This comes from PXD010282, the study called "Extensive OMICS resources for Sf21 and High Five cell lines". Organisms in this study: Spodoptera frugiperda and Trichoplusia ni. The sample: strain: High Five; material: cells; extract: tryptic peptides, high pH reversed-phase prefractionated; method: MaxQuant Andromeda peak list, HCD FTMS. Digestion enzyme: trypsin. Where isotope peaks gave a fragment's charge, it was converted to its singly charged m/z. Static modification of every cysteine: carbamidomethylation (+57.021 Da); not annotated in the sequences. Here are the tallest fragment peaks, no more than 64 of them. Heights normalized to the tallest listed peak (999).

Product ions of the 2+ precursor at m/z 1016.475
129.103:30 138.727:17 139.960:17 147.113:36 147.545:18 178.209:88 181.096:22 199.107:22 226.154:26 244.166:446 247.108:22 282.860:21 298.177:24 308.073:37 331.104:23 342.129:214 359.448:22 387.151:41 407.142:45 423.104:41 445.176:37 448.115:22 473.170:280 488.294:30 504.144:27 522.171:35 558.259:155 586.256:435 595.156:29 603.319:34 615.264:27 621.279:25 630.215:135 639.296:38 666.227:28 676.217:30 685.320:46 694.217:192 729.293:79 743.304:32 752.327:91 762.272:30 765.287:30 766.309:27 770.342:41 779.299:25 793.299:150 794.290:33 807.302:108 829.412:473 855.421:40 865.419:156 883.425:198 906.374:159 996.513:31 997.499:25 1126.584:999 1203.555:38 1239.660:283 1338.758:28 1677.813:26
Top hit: VGDDCM[Oxidation]VLPTVPEDMIPK, near certain
Formula: C86H142N20O30S3
Backbone bonds with an ion: 9 of 17
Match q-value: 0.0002
Taxon: Trichoplusia ni
Neutral mass: 2030.935 Da
Stretches of unproven order: V1-D4, C5-M6, P9-V11, P12-E13, M15-I16
Annotation:
129.103 30 a2
138.727 17 ?
139.960 17 ?
147.113 36 y1
147.545 18 ?
178.209 88 ?
181.096 22 internal-PT-H2O
199.107 22 internal-PT
226.154 26 y2-H2O
244.166 446 y2
247.108 22 ?
282.860 21 ?
298.177 24 internal-PTV
308.073 37 internal-CM[Oxidation]
331.104 23 ?
342.129 214 internal-PED
359.448 22 ?
387.151 41 b4
407.142 45 internal-CM[Oxidation]V
423.104 41 internal-DCM[Oxidation]
445.176 37 ?
448.115 22 internal-GDDC
473.170 280 internal-PEDM
488.294 30 y4
504.144 27 ?
522.171 35 internal-DCM[Oxidation]V
558.259 155 ?
586.256 435 internal-PEDMI
595.156 29 ?
603.319 34 y5
615.264 27 ?
621.279 25 ?
630.215 135 ?
639.296 38 internal-PTVPED
666.227 28 a6
676.217 30 b6-H2O
685.320 46 ?
694.217 192 b6
729.293 79 b7-CH4SO
743.304 32 ?
752.327 91 ?
762.272 30 ?
765.287 30 a7
766.309 27 ?
770.342 41 ?
779.299 25 ?
793.299 150 b7
794.290 33 ?
807.302 108 ?
829.412 473 y7
855.421 40 ?
865.419 156 ?
883.425 198 ?
906.374 159 b8
996.513 31 ?
997.499 25 ?
1126.584 999 y10
1203.555 38 b11
1239.660 283 y11
1338.758 28 y12
1677.813 26 ?